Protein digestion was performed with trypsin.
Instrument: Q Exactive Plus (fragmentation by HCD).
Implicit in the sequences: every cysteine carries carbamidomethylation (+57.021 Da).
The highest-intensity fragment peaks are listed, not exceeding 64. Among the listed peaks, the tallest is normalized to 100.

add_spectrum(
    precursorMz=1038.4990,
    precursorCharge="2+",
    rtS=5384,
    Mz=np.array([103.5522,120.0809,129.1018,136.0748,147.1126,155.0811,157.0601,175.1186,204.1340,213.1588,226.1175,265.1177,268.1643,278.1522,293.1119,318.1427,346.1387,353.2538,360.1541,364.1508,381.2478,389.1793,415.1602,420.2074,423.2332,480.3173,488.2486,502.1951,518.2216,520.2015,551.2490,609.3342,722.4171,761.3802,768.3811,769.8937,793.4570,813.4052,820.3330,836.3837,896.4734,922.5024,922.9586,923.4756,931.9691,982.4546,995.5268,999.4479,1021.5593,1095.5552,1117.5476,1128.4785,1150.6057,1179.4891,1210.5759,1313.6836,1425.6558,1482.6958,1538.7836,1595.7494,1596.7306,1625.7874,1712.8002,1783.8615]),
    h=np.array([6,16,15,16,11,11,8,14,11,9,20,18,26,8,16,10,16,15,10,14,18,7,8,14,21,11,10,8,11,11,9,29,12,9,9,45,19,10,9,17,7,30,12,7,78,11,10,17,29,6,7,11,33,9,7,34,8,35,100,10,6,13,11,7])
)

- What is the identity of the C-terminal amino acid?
  Arginine, i.e. R.

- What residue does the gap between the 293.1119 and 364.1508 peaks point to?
  Observed difference: 71.0389. Matching residue: alanine (A). Residue mass: 71.0371.

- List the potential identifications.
  - EYASSPQYEVEALSVFTR (very strong, 99%)

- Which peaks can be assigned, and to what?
  y1	175.1186
y3	423.2332
y5	609.3342
y6	722.4171
y7	793.4570
y8	922.5024
y9	1021.5593
y10	1150.6057
y11	1313.6836
y13	1538.7836
y13^2	769.8937
y14	1625.7874
y14^2	813.4052
y16	1783.8615
b2	293.1119
b3	364.1508
y13-17^2	761.3802
b3-18	346.1387
b5-18	520.2015
a2	265.1177
internal PQ	226.1175
internal PQY	389.1793
internal PQYE	518.2216
immonium F	120.0809
immonium Y	136.0748

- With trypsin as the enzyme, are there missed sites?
  None were missed.

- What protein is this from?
  EF-hand domain-containing protein (AXG93_4461s1300, A0A176WRB5), residues 121 to 138.

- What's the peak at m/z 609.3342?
  The signal at m/z 609.3342 corresponds to y5, namely the last 5 residues (SVFTR), charge 1+.

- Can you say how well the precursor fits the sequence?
  The calculated value is m/z 1038.4997, and the resulting error is -0.6 ppm.